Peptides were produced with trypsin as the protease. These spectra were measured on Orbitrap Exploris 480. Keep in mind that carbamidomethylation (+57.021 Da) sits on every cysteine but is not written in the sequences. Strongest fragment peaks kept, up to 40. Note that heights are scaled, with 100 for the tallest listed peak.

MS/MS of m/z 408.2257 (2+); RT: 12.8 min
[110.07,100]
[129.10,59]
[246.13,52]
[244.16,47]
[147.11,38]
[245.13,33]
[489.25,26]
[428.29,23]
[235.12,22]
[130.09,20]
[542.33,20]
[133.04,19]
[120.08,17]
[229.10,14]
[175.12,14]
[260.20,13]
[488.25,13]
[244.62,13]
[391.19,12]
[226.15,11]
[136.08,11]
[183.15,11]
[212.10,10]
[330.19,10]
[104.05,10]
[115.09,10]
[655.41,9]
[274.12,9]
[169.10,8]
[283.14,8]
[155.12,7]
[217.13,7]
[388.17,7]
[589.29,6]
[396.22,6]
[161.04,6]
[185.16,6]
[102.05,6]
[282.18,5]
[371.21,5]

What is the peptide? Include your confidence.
{"CLNPALK": "high, 98%"}

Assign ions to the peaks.
129.10 y1-H2O | 130.09 y1-NH3 | 133.04 a1 | 147.11 y1 | 246.13 a2 | 260.20 y2 | 274.12 b2 | 282.18 int. PAL | 283.14 int. NPA | 388.17 b3 | 396.22 int. LNPA | 428.29 y4 | 542.33 y5 | 655.41 y6

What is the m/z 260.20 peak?
The ion y2 gives the peak at m/z 260.20; it corresponds to the last 2 residues (LK), charge 1+.

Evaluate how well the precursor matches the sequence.
The deviation from the calculated m/z of 408.2258 is -0.3 ppm.

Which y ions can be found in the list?
y1, y2, y4, y5 and y6.

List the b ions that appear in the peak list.
b2 and b3.